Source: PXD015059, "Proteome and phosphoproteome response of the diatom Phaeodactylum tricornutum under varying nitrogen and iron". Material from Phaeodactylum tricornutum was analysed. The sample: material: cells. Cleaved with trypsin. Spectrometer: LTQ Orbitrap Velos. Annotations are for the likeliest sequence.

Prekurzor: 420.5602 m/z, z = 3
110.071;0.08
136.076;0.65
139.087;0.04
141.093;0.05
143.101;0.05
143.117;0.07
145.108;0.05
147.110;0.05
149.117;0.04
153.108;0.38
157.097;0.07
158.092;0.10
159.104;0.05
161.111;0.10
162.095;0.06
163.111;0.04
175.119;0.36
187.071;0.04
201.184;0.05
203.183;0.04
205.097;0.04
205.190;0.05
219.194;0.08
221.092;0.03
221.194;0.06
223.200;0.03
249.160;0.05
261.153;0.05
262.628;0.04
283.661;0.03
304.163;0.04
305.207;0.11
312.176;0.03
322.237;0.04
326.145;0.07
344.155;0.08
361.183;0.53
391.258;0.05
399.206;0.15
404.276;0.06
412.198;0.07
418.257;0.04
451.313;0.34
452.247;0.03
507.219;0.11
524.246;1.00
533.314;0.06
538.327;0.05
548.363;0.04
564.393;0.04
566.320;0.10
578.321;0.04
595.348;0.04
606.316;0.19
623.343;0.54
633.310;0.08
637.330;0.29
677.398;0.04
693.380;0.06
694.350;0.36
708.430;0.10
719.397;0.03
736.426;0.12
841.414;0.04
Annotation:
- y1, 175.119
- y2, 304.163
- y3, 361.183
- y4, 524.246
- y4++, 262.628
- y5, 637.330
- y6, 694.350
- y7, 841.414
- b2, 566.320
- b3, 623.343
- b4, 736.426
- y1-NH3, 158.092
- y3-NH3, 344.155
- y4-NH3, 507.219
- b3-NH3, 606.316
- b4-NH3, 719.397
- a1, 391.258
- a2, 538.327
- a3, 595.348
- a4, 708.430
- internal-GE, 187.071
- internal-FG, 205.097
- internal-YG, 221.092
- imm(Y), 136.076
Peptide: (itraq8)-NFGLYGER
Match confidence: secure
Error: -2.0 ppm
Intensity explained: 63%
Backbone bonds with an ion: 7 of 7
Source protein: aspartate transaminase (AAT_1, B7G9Y7)
Location: 278-285
Measured neutral mass: 1258.659 Da